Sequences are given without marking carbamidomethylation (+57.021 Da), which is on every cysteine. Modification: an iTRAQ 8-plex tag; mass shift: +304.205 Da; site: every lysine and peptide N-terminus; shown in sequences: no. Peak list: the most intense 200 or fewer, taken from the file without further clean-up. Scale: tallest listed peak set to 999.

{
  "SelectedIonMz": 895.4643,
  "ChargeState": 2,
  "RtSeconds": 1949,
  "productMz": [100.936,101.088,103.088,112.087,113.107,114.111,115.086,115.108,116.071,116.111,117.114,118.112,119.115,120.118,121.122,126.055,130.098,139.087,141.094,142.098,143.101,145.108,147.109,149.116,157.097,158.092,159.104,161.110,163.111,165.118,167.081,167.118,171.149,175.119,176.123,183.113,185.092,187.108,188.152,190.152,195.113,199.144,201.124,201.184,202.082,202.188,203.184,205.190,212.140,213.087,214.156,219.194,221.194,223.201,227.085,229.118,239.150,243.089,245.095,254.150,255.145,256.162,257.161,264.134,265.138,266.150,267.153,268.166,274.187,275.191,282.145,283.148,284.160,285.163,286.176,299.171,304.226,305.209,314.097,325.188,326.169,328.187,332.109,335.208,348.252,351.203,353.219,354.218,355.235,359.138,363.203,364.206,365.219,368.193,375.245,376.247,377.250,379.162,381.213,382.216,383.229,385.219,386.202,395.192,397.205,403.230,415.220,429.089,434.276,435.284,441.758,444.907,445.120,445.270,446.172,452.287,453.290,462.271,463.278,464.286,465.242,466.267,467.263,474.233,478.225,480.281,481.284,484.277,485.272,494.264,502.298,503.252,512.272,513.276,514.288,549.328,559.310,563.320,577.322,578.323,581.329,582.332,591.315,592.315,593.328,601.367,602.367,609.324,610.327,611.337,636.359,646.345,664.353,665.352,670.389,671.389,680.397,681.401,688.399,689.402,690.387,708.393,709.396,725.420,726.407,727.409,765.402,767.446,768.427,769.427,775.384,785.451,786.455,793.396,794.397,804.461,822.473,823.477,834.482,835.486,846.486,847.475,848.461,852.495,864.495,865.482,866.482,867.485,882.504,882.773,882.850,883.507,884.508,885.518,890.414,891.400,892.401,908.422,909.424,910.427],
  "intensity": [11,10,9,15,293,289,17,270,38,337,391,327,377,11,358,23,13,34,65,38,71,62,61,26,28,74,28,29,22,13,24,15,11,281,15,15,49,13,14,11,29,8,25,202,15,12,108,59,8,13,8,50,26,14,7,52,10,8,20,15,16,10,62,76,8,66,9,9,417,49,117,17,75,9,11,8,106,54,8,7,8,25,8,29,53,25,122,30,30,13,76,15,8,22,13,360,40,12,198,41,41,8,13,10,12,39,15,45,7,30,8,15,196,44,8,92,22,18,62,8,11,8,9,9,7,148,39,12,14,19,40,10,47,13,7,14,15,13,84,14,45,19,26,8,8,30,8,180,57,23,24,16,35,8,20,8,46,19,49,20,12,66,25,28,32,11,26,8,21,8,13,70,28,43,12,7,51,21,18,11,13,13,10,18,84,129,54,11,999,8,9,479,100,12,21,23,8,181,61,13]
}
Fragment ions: 175.119 -> y1, 274.187 -> y2, 403.230 -> y3, 502.298 -> y4, 601.367 -> y5, 688.399 -> y6, 785.451 -> y7, 882.504 -> y8, 441.758 -> y8^2, 376.247 -> b1, 463.278 -> b2, 577.322 -> b3, 664.353 -> b4, 793.396 -> b5, 908.422 -> b6, 158.092 -> y1-17, 257.161 -> y2-17, 385.219 -> y3-18, 386.202 -> y3-17, 485.272 -> y4-17, 670.389 -> y6-18, 767.446 -> y7-18, 768.427 -> y7-17, 864.495 -> y8-18, 865.482 -> y8-17, 445.270 -> b2-18, 559.310 -> b3-18, 646.345 -> b4-18, 775.384 -> b5-18, 890.414 -> b6-18, 891.400 -> b6-17, 348.252 -> a1, 435.284 -> a2, 549.328 -> a3, 636.359 -> a4, 765.402 -> a5, 157.097 -> internal PS-28, 167.081 -> internal PS-18, 167.118 -> internal PP-28, 171.149 -> internal VV-28, 185.092 -> internal PS, 187.108 -> internal SV, 195.113 -> internal PP, 199.144 -> internal VV, 201.124 -> internal VE-28, 202.082 -> internal SN, 213.087 -> internal DP, 229.118 -> internal VE, 264.134 -> internal PPS-18, 266.150 -> internal PSV-18, 268.166 -> internal SVV-18, 282.145 -> internal PPS, 284.160 -> internal PSV, 286.176 -> internal SVV, 314.097 -> internal SED-18, 328.187 -> internal VVE, 332.109 -> internal SED, 381.213 -> internal PPSV, 383.229 -> internal PSVV, 415.220 -> internal SVVE, 480.281 -> internal PPSVV, 512.272 -> internal PSVVE, 609.324 -> internal PPSVVE, 611.337 -> internal PSVVEV, 112.087 -> immonium R-17, 305.209 -> cleaved tag, 113.107 -> tag reporter, 114.111 -> tag reporter, 115.108 -> tag reporter, 116.111 -> tag reporter, 117.114 -> tag reporter, 118.112 -> tag reporter, 119.115 -> tag reporter, 120.118 -> tag reporter, 121.122 -> tag reporter, 176.123 -> y1+i, 265.138 -> internal PPS-18+i, 267.153 -> internal PSV-18+i, 275.191 -> y2+i, 283.148 -> internal PPS+i, 285.163 -> internal PSV+i, 377.250 -> b1+i, 382.216 -> internal PPSV+i, 464.286 -> b2+i, 481.284 -> internal PPSVV+i, 513.276 -> internal PSVVE+i, 514.288 -> internal PSVVE+2i, 578.323 -> b3+i, 602.367 -> y5+i, 610.327 -> internal PPSVVE+i, 665.352 -> b4+i, 671.389 -> y6-18+i, 689.402 -> y6+i, 769.427 -> y7-17+i, 786.455 -> y7+i, 794.397 -> b5+i, 866.482 -> y8-17+i, 867.485 -> y8-17+2i, 883.507 -> y8+i, 884.508 -> y8+2i, 885.518 -> y8+3i, 892.401 -> b6-17+i, 909.424 -> b6+i, 910.427 -> b6+2i
Top hit: ASNSEDPPSVVEVR
Assignment confidence: firm, 99%
Modified residues: only the fixed ones | Molecular formula: C68[13C]7H124N21[15N]O28 | Error: -1.1 ppm | Intensity explained: 76% | Bonds covered: 13 of 13 | Residues whose order the peaks leave open: none

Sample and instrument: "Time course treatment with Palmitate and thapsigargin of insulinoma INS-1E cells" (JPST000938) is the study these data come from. The sample material stems from Rattus rattus. The sample: material: INS-1E insulinoma cells; strain: INS-1E. Protease: trypsin. The instrument in this experiment was LTQ Orbitrap Velos; ions were fragmented by HCD.